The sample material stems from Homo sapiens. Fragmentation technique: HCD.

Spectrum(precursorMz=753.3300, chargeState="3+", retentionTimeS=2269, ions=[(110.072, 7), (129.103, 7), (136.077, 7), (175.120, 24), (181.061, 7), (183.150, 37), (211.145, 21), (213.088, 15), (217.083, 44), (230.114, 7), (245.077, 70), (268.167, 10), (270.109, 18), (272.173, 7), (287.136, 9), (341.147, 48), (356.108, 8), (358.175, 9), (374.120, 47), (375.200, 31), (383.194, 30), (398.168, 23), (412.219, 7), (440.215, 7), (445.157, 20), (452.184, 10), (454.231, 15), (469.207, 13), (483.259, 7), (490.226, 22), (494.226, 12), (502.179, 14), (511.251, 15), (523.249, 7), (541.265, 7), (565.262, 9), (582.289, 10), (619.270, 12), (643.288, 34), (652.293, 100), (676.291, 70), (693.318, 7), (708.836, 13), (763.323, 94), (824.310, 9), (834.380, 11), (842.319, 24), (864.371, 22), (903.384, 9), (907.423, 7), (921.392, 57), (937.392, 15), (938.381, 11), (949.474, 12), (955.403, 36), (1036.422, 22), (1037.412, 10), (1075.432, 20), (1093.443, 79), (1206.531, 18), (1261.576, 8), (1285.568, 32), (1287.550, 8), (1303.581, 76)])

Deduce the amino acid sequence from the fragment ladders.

The 3+ precursor at m/z 753.3300 corresponds to a neutral mass of 2256.968 Da.

y ions, from the C-terminus, starting at water plus a proton (19.018):
y1 175.120: +156.102 = R
y3 375.200: +200.080 = a gap consistent with A + E
y4 490.226: +115.026 = D
y5 619.270: +129.044 = E
y6 676.291: +57.021 = G
y7 763.323: +87.032 = S
y8 864.371: +101.048 = T
y9 921.392: +57.021 = G
y10 1036.422: +115.030 = D
y11 1093.443: +57.021 = G
y12 1206.531: +113.088 = L/I
y13 1303.581: +97.050 = P
Gap from the last y ion to MH+: 954.39 = residues left unassigned

b series, N-terminal residue first, counted from a proton (1.007):
b2 245.077: +244.070 = a gap consistent with D + E, or M(+15.99) + P
b3 374.120: +129.043 = E
b4 445.157: +71.037 = A
b5 502.179: +57.022 = G
b? 842.319: +340.140 = residues left unassigned
b? 955.403: +113.084 = L/I

These steps get as far as <gap 244.070>EAG<gap 340.140>LPLGDGTSGED<gap 200.080>R, leaving the gaps open. Read L as L or I.

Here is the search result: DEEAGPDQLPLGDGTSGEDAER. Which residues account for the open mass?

244.070: DE, 244.070 by calculation
340.140: PDQ, 340.138 by calculation
200.080: AE, 200.080 by calculation
The whole peptide comes to 2256.962 Da, against 2256.968 measured.

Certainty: 99%
Fragment annotation: 175.120 -> y1; 183.150 -> int LP-CO; 211.145 -> int LP; 213.088 -> int PD; 217.083 -> a2; 245.077 -> b2; 268.167 -> int PLG; 270.109 -> int GPD; 287.136 -> y2-NH3; 341.147 -> int PDQ; 356.108 -> b3-H2O; 358.175 -> y3-NH3; 374.120 -> b3; 375.200 -> y3; 383.194 -> int PLGD; 398.168 -> int GPDQ; 440.215 -> int PLGDG; 445.157 -> b4; 454.231 -> int PDQL; 490.226 -> y4; 502.179 -> b5; 541.265 -> int PLGDGT; 619.270 -> y5; 643.288 -> y13-H2O^2; 652.293 -> y13^2; 676.291 -> y6; 708.836 -> y14^2; 763.323 -> y7; 824.310 -> b8-H2O; 842.319 -> b8; 864.371 -> y8; 903.384 -> y9-H2O; 907.423 -> y18^2; 921.392 -> y9; 937.392 -> b9-H2O; 938.381 -> b9-NH3; 955.403 -> b9; 1036.422 -> y10; 1075.432 -> y11-H2O; 1093.443 -> y11; 1206.531 -> y12; 1285.568 -> y13-H2O; 1303.581 -> y13